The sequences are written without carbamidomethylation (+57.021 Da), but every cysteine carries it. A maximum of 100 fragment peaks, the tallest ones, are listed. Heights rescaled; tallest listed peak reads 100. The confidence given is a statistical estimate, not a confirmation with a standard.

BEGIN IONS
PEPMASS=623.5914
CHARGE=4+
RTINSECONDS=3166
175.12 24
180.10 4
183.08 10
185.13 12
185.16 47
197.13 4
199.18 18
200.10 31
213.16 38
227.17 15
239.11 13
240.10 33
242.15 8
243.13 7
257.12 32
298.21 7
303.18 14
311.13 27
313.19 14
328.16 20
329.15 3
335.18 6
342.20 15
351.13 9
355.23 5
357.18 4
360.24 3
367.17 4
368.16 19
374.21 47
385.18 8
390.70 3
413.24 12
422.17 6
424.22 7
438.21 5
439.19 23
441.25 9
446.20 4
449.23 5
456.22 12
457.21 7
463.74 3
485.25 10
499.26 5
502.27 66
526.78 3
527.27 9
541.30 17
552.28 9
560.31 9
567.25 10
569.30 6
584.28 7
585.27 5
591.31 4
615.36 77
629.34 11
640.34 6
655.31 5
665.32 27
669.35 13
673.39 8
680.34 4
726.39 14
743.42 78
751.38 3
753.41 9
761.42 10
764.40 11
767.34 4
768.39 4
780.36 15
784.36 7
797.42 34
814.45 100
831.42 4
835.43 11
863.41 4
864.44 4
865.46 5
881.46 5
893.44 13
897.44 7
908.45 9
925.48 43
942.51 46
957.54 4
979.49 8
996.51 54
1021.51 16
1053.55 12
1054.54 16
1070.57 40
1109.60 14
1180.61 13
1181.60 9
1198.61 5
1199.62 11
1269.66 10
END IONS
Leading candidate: VLEAQQQQALLAQQQAQLQAQR (firm)
Mods: none
Chemical formula: C105H179N35O35
Backbone bonds with an ion: 18 of 21
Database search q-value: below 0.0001
Source protein: Cytoskeleton assembly control protein SLA2 (SMACR_05400, A0A8S8ZMF4)
Position in protein: 327-348
Taxon: Sordaria macrospora
Precursor neutral mass: 2490.336 Da
Residues whose order the peaks leave open: V1-L2, Q8-A9, A12-Q13
Annotated peaks: 814.45: y7; 743.42: y6; 615.36: y5; 502.27: y4; 996.51: b9; 185.16: a2; 374.21: y3; 942.51: y8; 1070.57: y9; 213.16: b2; 797.42: b7; 257.12: int(QQ); 200.10: int(AQ); 175.12: y1; 328.16: int(AQQ); 199.18: int(LL-CO); 541.30: b5; 342.20: b3; 227.17: int(LL); 1109.60: b10; 313.19: int(QAL); 303.18: y2; 726.39: y6-NH3; 669.35: b6; 456.22: int(AQQQ); 1053.55: y9-NH3; 185.13: int(AL); 413.24: b4; 485.25: y4-NH3; 1269.66: y11; 908.45: b8-NH3; 441.25: int(QQAL); 527.27: y9-NH3 2+; 1181.60: y10-NH3; 242.15: int(QL); 979.49: b9-NH3; 385.18: int(QQQ); 298.21: int(ALL); 243.13: int(LE); 357.18: y3-NH3

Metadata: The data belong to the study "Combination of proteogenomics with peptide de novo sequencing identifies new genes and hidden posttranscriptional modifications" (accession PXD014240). Derived from Sordaria macrospora. The sample: strain: R19027 (wild type); genotype: wild type; genome: PRJNA391581; material: mycelium; time: 7 days; medium: BMM liquid medium; method: trypsin digestion, pH 8. The peptides result from digestion with trypsin.